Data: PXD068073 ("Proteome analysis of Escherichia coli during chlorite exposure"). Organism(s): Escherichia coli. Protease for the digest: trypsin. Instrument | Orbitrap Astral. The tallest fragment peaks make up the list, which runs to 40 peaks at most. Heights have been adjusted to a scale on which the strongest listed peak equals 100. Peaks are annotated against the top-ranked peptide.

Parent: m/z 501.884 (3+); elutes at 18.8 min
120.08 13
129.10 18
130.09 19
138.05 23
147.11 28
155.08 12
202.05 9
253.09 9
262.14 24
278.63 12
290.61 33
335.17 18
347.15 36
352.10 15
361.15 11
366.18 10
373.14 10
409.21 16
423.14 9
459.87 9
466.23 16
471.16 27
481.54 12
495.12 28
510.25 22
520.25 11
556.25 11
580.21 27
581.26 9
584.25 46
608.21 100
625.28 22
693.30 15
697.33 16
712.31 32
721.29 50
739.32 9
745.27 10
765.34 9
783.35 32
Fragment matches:
* 147.11 = y1 +K
* 262.14 = y2 +D
* 409.21 = y3 +F
* 510.25 = y4 +T
* 625.28 = y5 +D
* 712.31 = y6 +S
* 783.35 = y7 +A
* 495.12 = b4
* 608.21 = b5 +I
* 721.29 = b6 +I
* 361.15 = b6²⁺
* 129.10 = y1-H2O
* 130.09 = y1-NH3
* 765.34 = y7-H2O
* 155.08 = b2-CH4SO
* 580.21 = a5
* 693.30 = a6
* 120.08 = immonium F
Sequence: AM[+15.9949]HDIIASDTFDK and an aluminium ion in place of three protons (+23.958 Da), position not fixed by the fragments
Est. probability: 0.90
Source protein: Periplasmic chaperone Spy (spy, Q8XDZ4)
Protein's organism: Escherichia coli